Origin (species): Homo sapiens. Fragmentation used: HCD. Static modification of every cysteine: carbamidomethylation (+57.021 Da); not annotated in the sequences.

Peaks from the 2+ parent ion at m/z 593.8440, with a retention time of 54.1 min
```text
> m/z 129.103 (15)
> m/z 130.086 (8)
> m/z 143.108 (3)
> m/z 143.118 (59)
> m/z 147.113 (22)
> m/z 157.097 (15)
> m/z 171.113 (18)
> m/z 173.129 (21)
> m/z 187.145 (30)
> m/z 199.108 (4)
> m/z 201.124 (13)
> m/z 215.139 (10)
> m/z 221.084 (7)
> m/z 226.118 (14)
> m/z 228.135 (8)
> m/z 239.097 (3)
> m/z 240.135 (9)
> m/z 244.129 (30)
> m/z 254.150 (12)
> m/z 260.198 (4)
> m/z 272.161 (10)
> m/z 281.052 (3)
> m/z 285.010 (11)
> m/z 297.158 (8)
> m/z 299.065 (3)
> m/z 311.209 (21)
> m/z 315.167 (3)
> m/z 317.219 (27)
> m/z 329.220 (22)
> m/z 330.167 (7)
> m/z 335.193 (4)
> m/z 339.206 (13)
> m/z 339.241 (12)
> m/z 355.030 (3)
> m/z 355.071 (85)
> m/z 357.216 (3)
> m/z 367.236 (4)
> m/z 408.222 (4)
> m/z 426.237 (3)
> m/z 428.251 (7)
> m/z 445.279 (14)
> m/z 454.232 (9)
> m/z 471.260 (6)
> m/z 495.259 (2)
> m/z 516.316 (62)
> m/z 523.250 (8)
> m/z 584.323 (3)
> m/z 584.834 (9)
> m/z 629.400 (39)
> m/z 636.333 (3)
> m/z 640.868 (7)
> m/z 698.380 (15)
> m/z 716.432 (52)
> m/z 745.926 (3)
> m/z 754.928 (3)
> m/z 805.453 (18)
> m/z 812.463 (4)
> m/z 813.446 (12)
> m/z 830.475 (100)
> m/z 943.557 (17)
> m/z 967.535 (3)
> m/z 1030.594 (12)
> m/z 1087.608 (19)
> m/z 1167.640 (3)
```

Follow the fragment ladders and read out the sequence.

Precursor (2+) at m/z 593.8440: neutral mass 1185.673 Da.

Stepping through the y ions from the C-terminus, beginning from water plus a proton (19.018):
y1 147.113: +128.095 = K
y2 260.198: +113.085 = L/I
y3 317.219: +57.021 = G
y4 445.279: +128.060 = Q
y5 516.316: +71.037 = A
y6 629.400: +113.084 = L/I
y7 716.432: +87.032 = S
y8 830.475: +114.043 = N
y9 943.557: +113.082 = L/I
y10 1030.594: +87.037 = S
y11 1087.608: +57.014 = G
MH+ exceeds the last y ion by 99.07, corresponding to V

Stepping through the b ions from the N-terminus, beginning from a proton (1.007):
b 157.097: +156.090 = a gap that may be R, or G + V (this step gives no order)
b 244.129: +87.032 = S
b 357.216: +113.087 = L/I
b 471.260: +114.044 = N

Sequence matched: VGSLNSIAQGLK (theoretical mass 1185.672 Da). The masses do not tell L from I, so that choice is not read from the ladders.

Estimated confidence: 99%
Assignments:
y1: 147.113
y2: 260.198
y3: 317.219
y4: 445.279
y5: 516.316
y6: 629.400
y7: 716.432
y8: 830.475
y9: 943.557
y10: 1030.594
y11: 1087.608
b2: 157.097
b3: 244.129
b4: 357.216
b5: 471.260
y1-NH3: 130.086
y4-NH3: 428.251
y8-H2O: 812.463
y8-NH3: 813.446
b3-H2O: 226.118
b4-H2O: 339.206
b5-NH3: 454.232
a2: 129.103
a4: 329.220
precursor-H2O^2: 584.834
internal GL-CO: 143.118
internal GL: 171.113
internal SL-CO: 173.129
internal SL: 201.124
internal LN: 228.135
internal SIA-H2O: 254.150
internal SIA: 272.161
internal SLN-H2O: 297.158
internal SLN: 315.167